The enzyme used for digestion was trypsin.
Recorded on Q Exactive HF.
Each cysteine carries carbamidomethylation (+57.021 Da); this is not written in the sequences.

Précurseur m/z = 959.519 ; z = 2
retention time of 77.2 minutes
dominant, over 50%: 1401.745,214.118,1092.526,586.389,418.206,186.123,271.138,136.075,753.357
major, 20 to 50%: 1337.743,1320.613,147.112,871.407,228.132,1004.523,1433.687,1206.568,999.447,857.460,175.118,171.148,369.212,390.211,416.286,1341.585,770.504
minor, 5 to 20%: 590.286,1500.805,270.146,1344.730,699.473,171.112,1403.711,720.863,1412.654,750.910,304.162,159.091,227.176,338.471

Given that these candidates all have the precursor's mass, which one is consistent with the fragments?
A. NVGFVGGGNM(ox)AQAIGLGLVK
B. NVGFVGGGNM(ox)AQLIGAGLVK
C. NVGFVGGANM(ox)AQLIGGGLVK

NVGFVGGGNM(ox)AQAIGLGLVK, listed as A. Looking at matched b and y ions, we get 12 for A, 10 for B and 9 for C.

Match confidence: secure, 99%
Annotation:
  1401.745 y15
  214.118 b2
  586.389 y6
  418.206 b4
  186.123 a2
  271.138 b3
  1337.743 y15-CH4SO
  147.112 y1
  228.132 int. GLG
  390.211 a4
  416.286 y4
  770.504 y8
  1500.805 y16
  1344.730 y14
  699.473 y7
  171.112 int. IG
  750.910 y16(2+)
  304.162 int. VGF
Likely interfering peptide: VVSTVLNNPELYEQWK/2 at m/z 960.00, with y4 590.286, y5 753.357, y8 1092.526, y9 1206.568, y10 1320.613